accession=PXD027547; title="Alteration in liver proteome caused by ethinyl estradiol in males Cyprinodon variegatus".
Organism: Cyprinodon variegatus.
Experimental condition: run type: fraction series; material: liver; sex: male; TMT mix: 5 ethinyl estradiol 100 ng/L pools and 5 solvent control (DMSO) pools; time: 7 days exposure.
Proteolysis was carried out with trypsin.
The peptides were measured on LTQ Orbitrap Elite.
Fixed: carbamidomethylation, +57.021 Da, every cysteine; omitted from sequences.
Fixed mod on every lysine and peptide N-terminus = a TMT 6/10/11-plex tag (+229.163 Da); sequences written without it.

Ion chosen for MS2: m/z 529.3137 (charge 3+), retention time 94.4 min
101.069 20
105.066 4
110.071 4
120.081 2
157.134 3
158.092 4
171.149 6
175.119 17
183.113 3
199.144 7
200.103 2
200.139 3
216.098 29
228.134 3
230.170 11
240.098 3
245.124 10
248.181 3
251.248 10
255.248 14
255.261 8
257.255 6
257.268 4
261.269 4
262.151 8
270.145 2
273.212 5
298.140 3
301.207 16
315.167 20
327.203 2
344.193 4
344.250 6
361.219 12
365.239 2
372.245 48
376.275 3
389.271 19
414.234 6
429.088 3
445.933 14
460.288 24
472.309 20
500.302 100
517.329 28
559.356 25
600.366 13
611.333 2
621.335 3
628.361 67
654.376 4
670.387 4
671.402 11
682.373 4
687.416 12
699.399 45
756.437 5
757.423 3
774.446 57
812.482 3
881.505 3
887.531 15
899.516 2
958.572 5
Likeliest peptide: AAQQAISQVVVSR
Match confidence: very high
Competing matches: -
PTMs: only the fixed ones; Formula: C65[13C]4H121N20[15N]O21; Theoretical neutral mass: 1584.9150 Da; Backbone bonds with an ion: 12 of 12; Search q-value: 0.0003
Identified fragments: 101.069 -> Imm-Q, 158.092 -> y1-NH3, 171.149 -> VV-CO internal, 175.119 -> y1, 199.144 -> VV internal, 200.103 -> AQ internal, 200.139 -> QV-CO internal, 216.098 -> SQ internal, 228.134 -> QV internal, 230.170 -> cleaved tag, 245.124 -> y2-NH3, 262.151 -> y2, 273.212 -> a1, 301.207 -> b1, 315.167 -> SQV internal, 327.203 -> QVV internal, 344.193 -> y3-NH3, 344.250 -> a2, 361.219 -> y3, 372.245 -> b2, 414.234 -> SQVV internal, 460.288 -> y4, 472.309 -> a3, 500.302 -> b3, 559.356 -> y5, 600.366 -> a4, 611.333 -> b4-NH3, 628.361 -> b4, 670.387 -> y6-NH3, 671.402 -> a5, 682.373 -> b5-NH3, 687.416 -> y6, 699.399 -> b5, 756.437 -> y7-H2O, 757.423 -> y7-NH3, 774.446 -> y7, 812.482 -> b6, 881.505 -> b7-H2O, 887.531 -> y8, 899.516 -> b7, 958.572 -> y9